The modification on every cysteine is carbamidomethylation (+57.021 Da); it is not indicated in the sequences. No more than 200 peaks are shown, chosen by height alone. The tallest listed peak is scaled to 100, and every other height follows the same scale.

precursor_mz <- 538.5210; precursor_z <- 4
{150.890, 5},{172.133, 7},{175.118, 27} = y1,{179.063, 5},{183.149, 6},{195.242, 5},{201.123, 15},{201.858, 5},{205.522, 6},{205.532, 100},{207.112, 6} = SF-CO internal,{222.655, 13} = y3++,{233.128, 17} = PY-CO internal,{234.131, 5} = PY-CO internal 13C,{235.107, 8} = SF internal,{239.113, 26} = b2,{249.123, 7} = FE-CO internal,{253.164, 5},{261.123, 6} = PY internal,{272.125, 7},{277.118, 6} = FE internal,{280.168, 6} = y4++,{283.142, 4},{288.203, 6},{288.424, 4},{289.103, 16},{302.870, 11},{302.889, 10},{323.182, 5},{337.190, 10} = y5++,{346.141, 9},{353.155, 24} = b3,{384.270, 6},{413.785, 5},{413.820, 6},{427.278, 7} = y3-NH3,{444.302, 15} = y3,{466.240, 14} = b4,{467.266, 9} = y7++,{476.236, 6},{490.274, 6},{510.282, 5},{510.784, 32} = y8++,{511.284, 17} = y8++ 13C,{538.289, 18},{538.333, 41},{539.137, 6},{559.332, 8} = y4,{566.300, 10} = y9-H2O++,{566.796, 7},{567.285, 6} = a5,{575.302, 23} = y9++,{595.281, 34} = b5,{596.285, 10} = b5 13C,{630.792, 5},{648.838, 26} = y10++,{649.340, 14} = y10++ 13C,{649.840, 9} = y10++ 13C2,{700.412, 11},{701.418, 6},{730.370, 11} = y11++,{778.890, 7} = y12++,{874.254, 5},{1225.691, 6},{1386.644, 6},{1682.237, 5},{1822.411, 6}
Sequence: THNLEPYFESFINN[+0.9840]LRR
How sure: secure
PTMs: deamidation on N14; Calculated monoisotopic mass: 2150.0545 Da; Matched intensity: 52%; Cleavages seen: 13 of 16; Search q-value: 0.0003; Taxon: Homo sapiens; Precursor neutral mass: 2150.055 Da; Residues whose order the peaks leave open: T1-H2, F11-I12, L15-R16

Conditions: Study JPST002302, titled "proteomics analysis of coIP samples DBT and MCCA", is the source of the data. The sample under study is from Mus musculus. Sample conditions: treatment: anti-MCCA antibody pull-down. Enzymatic digestion was performed using trypsin. The measurements used Q Exactive as the mass spectrometer and HCD for fragmentation.